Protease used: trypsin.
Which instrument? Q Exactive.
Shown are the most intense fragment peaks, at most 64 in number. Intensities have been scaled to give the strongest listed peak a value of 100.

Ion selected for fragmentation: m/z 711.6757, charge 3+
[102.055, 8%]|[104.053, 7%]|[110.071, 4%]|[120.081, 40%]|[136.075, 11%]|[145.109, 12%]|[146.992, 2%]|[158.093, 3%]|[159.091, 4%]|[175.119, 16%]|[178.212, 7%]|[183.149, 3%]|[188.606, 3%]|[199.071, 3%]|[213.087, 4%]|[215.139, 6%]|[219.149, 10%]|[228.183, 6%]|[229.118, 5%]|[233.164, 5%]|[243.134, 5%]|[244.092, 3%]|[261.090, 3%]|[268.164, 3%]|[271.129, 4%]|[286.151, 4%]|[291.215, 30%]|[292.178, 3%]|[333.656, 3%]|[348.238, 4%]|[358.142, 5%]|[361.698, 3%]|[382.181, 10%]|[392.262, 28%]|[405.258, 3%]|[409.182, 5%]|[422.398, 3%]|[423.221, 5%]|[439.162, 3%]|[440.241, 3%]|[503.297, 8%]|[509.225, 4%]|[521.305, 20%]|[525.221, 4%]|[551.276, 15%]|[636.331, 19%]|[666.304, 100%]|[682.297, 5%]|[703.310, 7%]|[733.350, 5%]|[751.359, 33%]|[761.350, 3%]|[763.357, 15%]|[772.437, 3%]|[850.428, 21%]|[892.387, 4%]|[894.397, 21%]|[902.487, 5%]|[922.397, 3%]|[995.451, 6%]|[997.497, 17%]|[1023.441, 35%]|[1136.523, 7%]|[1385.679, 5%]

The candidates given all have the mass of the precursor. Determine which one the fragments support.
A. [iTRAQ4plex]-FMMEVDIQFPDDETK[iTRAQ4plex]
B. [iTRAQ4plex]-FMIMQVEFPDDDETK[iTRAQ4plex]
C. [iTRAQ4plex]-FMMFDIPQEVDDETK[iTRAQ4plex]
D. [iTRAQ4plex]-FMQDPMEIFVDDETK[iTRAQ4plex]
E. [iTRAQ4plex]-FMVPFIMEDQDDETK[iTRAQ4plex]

Answer: D
b and y ions matched: 7 for A, 7 for B, 8 for C, 15 for D and 7 for E.

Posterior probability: 0.99
Assignments:
- 102.055: E immonium
- 104.053: M immonium
- 120.081: F immonium
- 145.109: intact tag
- 213.087: int(DP)
- 215.139: int(EI-CO)
- 243.134: int(EI)
- 244.092: int(QD)
- 261.090: int(ME)
- 291.215: y1
- 292.178: b1
- 358.142: int(PME)
- 392.262: y2
- 423.221: b2
- 503.297: y3-H2O
- 521.305: y3
- 551.276: b3
- 636.331: y4
- 666.304: b4
- 733.350: y5-H2O
- 751.359: y5
- 763.357: b5
- 850.428: y6
- 894.397: b6
- 995.451: a7
- 997.497: y7
- 1023.441: b7
- 1136.523: b8